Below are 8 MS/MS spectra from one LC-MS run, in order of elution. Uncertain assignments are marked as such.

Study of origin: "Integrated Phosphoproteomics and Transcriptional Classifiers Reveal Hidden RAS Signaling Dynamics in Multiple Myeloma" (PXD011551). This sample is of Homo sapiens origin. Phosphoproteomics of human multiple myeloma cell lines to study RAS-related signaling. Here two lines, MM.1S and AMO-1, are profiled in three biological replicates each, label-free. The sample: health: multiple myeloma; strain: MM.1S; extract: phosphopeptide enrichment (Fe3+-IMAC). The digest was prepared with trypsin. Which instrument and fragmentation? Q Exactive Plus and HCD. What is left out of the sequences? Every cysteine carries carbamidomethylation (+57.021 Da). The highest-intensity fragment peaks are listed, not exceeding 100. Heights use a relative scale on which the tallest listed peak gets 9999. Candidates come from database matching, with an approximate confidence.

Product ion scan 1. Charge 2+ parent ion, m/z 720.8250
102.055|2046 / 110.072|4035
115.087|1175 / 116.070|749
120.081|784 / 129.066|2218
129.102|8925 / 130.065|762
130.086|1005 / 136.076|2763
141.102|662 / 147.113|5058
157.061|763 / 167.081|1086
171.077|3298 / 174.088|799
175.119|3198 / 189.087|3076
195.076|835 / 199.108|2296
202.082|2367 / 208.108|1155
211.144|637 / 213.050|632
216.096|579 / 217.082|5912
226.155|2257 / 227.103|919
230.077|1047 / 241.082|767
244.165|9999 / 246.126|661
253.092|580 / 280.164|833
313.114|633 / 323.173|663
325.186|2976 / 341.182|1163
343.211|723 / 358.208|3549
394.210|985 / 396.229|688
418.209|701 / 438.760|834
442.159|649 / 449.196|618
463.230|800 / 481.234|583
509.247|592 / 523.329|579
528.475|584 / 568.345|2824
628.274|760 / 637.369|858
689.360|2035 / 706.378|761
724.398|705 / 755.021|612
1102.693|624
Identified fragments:
y1: 147.11
y2: 244.17
y3: 358.21
y5: 568.35
b2: 217.08
y1-H2O: 129.10
y1-NH3: 130.09
y2-H2O: 226.16
y3-NH3: 341.18
y6-H3PO4: 637.37
y7-H3PO4: 724.40
b3-H2O: 313.11
a2: 189.09
int PLN: 325.19
Peptide call: TDNSSLSS[+79.9663]PLNPK selected as M+1, probability 75% / TDNSSLS[+79.9663]SPLNPK selected as M+1, probability 10%

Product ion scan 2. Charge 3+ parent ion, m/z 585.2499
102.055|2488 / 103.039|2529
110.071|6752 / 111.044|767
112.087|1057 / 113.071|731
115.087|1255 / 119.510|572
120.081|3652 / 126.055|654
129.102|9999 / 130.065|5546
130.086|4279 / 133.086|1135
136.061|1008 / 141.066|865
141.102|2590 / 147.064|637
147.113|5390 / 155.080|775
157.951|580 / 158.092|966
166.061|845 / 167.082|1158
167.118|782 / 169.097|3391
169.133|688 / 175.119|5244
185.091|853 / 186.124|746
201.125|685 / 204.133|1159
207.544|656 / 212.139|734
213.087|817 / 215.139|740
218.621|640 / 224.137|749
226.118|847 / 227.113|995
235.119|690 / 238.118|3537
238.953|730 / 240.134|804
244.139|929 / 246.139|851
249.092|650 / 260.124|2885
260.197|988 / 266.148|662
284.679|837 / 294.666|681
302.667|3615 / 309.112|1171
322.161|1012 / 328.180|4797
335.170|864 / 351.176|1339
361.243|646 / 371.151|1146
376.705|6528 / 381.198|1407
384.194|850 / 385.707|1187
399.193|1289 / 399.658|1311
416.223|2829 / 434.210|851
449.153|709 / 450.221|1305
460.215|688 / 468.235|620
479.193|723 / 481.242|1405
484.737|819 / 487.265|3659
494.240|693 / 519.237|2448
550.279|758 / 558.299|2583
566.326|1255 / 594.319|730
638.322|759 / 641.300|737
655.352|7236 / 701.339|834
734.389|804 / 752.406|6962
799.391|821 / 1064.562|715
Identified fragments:
y1: 147.11
y2: 260.20
y3: 361.24
b2: 244.14
b3: 381.20
y1-H2O: 129.10
y1-NH3: 130.09
b2-NH3: 227.11
b4-H3PO4: 450.22
b5-H3PO4 2+: 309.11
b7-H3PO4 2+: 449.15
imm H: 110.07
imm R-NH3: 112.09
Peptide call: SRHS[+79.9663]S[+79.9663]IS[+79.9663]PSTLTLK, probability 50% / SRHSS[+79.9663]IS[+79.9663]PS[+79.9663]TLTLK, probability 20% / SRHSS[+79.9663]IS[+79.9663]PST[+79.9663]LTLK, probability 10% / SRHSSIS[+79.9663]PS[+79.9663]T[+79.9663]LTLK, probability 10%

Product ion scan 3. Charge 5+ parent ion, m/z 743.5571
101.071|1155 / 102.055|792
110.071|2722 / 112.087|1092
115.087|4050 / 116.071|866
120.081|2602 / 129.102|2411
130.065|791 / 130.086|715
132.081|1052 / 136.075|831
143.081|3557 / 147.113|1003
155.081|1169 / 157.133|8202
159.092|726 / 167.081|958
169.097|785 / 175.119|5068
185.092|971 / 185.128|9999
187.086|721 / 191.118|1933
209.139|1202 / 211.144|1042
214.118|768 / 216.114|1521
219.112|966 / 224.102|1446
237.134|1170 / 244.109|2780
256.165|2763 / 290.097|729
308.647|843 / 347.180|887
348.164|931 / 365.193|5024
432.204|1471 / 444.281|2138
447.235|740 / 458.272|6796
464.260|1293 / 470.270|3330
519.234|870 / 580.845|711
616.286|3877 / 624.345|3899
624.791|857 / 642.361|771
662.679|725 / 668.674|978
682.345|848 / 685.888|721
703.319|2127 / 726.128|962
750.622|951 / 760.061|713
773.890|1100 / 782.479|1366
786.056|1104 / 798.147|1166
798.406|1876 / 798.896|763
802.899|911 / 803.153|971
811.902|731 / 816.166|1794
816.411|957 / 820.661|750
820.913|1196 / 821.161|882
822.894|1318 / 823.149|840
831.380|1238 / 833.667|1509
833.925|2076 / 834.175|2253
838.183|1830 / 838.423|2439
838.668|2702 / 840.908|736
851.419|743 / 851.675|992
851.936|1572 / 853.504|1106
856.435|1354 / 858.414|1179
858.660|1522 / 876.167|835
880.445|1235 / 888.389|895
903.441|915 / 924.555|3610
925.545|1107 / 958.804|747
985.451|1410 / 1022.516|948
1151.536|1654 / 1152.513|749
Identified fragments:
y1: 175.12
y4: 458.27
b2: 185.13
b3: 256.17
y6-H3PO4: 624.35
a2: 157.13
int AAA: 214.12
int SSD: 290.10
imm Q: 101.07
imm E: 102.06
imm H: 110.07
imm R-NH3: 112.09
imm Y: 136.08
Peptide call: IAAASSDLYLRPGSEQPGRPGSHGYVRS[+79.9663]PS[+79.9663]PSVR selected as M+2, probability 35% / IAAASSDLYLRPGSEQPGRPGS[+79.9663]HGYVRSPS[+79.9663]PSVR selected as M+2, probability 10%

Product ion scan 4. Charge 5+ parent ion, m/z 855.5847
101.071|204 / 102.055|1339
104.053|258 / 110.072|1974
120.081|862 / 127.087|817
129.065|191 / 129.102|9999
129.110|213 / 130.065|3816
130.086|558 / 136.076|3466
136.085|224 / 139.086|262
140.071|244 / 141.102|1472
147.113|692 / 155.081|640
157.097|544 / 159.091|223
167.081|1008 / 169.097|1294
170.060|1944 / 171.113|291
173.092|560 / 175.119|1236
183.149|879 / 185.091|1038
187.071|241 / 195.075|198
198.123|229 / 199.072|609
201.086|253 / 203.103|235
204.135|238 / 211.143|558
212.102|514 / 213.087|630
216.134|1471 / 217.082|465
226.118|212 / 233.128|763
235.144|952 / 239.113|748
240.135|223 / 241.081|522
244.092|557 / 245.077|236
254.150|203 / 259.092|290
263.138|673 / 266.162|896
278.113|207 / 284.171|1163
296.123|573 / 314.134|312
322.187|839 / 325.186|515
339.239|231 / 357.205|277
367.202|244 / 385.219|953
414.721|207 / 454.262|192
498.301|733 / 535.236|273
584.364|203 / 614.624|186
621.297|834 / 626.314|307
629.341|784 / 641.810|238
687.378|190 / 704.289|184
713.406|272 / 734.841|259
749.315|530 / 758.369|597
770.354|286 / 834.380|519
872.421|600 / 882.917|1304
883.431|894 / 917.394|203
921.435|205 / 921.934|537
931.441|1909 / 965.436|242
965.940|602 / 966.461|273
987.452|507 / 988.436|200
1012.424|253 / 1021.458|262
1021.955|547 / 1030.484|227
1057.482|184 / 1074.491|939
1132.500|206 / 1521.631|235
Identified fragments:
y1: 147.11
y2: 284.17
y3: 385.22
y4: 498.30
y5: 629.34
y7: 872.42
y8: 987.45
y9: 1074.49
b2: 216.13
b3 2+: 157.10
b22 3+: 770.35
y1-H2O: 129.10
y1-NH3: 130.09
y2-H2O: 266.16
b2-H2O: 198.12
b4-NH3: 367.20
b11-H3PO4: 1057.48
int GYG: 278.11
int PSE-H2O: 296.12
int PSE: 314.13
int PLK: 339.24
int PLKD: 454.26
int PLKDGD: 626.31
imm E: 102.06
imm M: 104.05
imm H: 110.07
imm Y: 136.08
Peptide call: SKPAPSES[+79.9663]AGYGIPLKDGDEKTDEEAEGPYSDNEMLTHK selected as M+1, probability 35% / SKPAPS[+79.9663]ESAGYGIPLKDGDEKTDEEAEGPYSDNEMLTHK selected as M+1, probability 25% / SKPAPSESAGYGIPLKDGDEKT[+79.9663]DEEAEGPYSDNEMLTHK selected as M+1, probability 10% / SKPAPSESAGY[+79.9663]GIPLKDGDEKTDEEAEGPYSDNEMLTHK selected as M+1, probability 10%

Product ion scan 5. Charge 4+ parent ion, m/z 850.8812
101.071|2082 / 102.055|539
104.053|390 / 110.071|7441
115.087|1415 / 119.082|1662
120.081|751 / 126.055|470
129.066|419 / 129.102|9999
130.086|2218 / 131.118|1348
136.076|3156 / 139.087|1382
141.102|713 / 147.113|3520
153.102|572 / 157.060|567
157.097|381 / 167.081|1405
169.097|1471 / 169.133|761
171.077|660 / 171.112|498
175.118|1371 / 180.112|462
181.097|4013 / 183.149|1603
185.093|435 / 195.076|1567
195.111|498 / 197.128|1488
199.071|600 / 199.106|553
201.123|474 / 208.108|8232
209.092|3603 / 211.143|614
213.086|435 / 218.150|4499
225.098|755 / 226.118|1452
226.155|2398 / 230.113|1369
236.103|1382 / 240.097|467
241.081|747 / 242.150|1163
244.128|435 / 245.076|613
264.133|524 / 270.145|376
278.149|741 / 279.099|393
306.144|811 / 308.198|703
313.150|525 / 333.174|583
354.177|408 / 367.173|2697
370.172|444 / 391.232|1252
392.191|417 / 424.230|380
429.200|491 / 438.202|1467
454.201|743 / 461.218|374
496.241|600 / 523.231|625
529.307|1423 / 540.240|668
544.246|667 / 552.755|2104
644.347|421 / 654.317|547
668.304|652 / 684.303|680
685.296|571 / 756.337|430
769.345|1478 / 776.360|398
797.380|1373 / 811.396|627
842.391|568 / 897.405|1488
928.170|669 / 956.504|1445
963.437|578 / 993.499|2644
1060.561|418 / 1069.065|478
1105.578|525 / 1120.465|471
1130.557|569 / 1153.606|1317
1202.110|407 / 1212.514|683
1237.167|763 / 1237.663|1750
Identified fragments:
y1: 147.11
y2: 218.15
y3: 333.17
y4: 496.24
y6: 684.30
y7: 797.38
y9: 993.50
y10: 1130.56
b2: 230.11
b3: 367.17
b4: 454.20
b6: 654.32
b7: 769.35
b8: 897.41
y1-H2O: 129.10
y1-NH3: 130.09
y2-NH3: 201.12
b2-NH3: 213.09
b5-H2O: 523.23
int SGV-H2O: 226.12
int SGV: 244.13
int PQS: 313.15
int PQSG: 370.17
imm Q: 101.07
imm M: 104.05
imm H: 110.07
imm Y: 136.08
Peptide call: TQHSSLDQSS[+79.9663]PPQSGVSTSYNHPVLGMYDAK selected as M+2, probability 55% / TQHSSLDQS[+79.9663]SPPQSGVSTSYNHPVLGMYDAK selected as M+2, probability 10% / TQHSSLDQSSPPQSGVSTSY[+79.9663]NHPVLGMYDAK selected as M+2, probability 10%

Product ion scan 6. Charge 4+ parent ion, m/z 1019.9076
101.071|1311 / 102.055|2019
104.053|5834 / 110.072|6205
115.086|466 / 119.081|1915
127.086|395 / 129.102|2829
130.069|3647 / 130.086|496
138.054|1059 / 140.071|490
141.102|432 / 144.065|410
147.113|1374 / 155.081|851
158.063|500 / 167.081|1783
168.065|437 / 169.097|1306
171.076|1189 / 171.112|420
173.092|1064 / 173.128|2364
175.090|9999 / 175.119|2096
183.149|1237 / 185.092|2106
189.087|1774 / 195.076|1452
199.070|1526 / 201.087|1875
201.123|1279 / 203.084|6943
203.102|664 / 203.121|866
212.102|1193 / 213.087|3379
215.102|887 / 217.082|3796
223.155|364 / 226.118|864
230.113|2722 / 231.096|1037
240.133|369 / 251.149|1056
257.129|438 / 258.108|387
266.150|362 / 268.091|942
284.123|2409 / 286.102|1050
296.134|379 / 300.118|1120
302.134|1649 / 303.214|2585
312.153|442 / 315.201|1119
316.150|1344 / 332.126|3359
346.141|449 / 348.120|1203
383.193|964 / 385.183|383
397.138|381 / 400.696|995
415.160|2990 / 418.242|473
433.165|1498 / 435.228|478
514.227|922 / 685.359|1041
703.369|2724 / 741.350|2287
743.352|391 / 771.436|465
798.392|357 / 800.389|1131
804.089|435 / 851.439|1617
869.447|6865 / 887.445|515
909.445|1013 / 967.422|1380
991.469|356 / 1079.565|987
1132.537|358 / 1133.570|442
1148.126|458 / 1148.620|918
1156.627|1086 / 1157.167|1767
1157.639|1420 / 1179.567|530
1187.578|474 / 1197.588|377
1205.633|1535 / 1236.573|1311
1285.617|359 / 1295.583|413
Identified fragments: no ion series assigned
Peptide call: no confident match

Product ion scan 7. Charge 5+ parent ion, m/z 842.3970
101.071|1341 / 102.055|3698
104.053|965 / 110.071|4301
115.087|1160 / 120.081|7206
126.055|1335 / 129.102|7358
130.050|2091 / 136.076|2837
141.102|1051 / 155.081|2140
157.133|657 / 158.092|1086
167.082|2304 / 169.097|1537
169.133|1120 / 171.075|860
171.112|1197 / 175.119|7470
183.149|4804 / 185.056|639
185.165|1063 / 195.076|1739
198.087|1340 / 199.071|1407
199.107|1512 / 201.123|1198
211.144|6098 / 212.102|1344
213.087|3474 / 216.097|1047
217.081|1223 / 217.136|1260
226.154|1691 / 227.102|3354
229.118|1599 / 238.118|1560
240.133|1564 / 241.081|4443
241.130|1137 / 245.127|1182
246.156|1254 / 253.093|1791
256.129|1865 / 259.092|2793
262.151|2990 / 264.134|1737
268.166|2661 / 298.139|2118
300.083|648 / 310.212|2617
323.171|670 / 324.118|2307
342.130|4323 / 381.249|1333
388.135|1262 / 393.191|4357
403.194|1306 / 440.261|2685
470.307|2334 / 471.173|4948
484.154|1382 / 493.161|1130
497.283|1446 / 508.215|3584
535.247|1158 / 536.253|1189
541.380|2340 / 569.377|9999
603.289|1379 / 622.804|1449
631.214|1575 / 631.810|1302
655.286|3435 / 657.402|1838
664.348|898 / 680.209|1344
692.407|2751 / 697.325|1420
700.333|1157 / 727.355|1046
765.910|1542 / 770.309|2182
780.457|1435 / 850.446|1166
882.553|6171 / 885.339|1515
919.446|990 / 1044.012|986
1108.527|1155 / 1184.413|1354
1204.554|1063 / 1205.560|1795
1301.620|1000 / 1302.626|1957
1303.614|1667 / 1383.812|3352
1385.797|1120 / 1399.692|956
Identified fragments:
y1: 175.12
y2: 262.15
y3: 393.19
y4: 508.22
y5: 655.29
y6: 770.31
y7: 885.34
b4: 470.31
b5: 569.38
b14 2+: 765.91
y1-NH3: 158.09
y2-NH3: 245.13
y10-H2O: 1184.41
b2-NH3: 241.13
a5: 541.38
int PLV: 310.21
int PDE-H2O: 324.12
int PDE: 342.13
int PLVA: 381.25
imm Q: 101.07
imm E: 102.06
imm M: 104.05
imm F: 120.08
imm Y: 136.08
Peptide call: TRLVVPNKGYSSLDQS[+79.9663]PDEKPLVALDTDSDDDFDMSR selected as M+2, probability 40% / TRLVVPNKGYSSLDQSPDEKPLVALDTDS[+79.9663]DDDFDMSR selected as M+2, probability 40%

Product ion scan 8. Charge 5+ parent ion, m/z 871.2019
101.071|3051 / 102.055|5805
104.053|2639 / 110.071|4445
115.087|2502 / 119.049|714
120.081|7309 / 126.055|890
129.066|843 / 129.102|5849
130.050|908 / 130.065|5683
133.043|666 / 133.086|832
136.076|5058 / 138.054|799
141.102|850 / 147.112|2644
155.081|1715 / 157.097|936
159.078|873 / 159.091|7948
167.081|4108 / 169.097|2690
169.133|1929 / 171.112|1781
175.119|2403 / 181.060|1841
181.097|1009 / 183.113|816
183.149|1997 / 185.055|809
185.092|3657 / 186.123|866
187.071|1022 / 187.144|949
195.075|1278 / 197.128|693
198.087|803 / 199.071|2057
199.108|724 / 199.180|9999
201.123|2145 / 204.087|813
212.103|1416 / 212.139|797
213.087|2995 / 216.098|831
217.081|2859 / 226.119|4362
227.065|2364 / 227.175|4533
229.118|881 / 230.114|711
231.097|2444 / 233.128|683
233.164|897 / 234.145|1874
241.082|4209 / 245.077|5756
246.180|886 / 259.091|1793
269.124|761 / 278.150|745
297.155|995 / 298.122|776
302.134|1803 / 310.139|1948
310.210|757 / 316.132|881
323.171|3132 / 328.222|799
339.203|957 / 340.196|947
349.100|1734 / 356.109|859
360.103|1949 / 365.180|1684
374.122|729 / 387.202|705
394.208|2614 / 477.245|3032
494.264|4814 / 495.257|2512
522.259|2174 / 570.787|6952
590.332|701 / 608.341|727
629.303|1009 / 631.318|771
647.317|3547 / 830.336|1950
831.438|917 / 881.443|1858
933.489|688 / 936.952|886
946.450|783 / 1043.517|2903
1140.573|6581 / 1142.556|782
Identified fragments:
y1: 147.11
y2: 234.15
y3 2+: 199.11
y4: 494.26
y5: 631.32
y7: 831.44
y8: 946.45
y9: 1043.52
y9 2+: 522.26
y10: 1140.57
y10 2+: 570.79
b2: 227.18
b3: 328.22
y1-H2O: 129.10
b3-H2O: 310.21
b9-H2O: 933.49
a2: 199.18
int PGN: 269.12
int PQA: 297.16
int PSM-H2O: 298.12
int PPD: 310.14
int PSM: 316.13
int PPQ: 323.17
int CGM: 349.10
int PPQA: 394.21
int PPQAT: 495.26
int PPQATL: 608.34
int PPDLSH: 647.32
imm Q: 101.07
imm E: 102.06
imm M: 104.05
imm H: 110.07
imm C(cam): 133.04
imm Y: 136.08
imm W: 159.09
Peptide call: LITEPPQATLWS[+79.9663]PSMVCGMTTPPTS[+79.9663]PGNVPPDLSHPYSK selected as M+1, probability 15% / LITEPPQATLWS[+79.9663]PSMVCGMTT[+79.9663]PPTSPGNVPPDLSHPYSK selected as M+1, probability 15% / LITEPPQAT[+79.9663]LWS[+79.9663]PSMVCGMTTPPTSPGNVPPDLSHPYSK selected as M+1, probability 10% / LITEPPQAT[+79.9663]LWSPSMVCGMTTPPTS[+79.9663]PGNVPPDLSHPYSK selected as M+1, probability 5%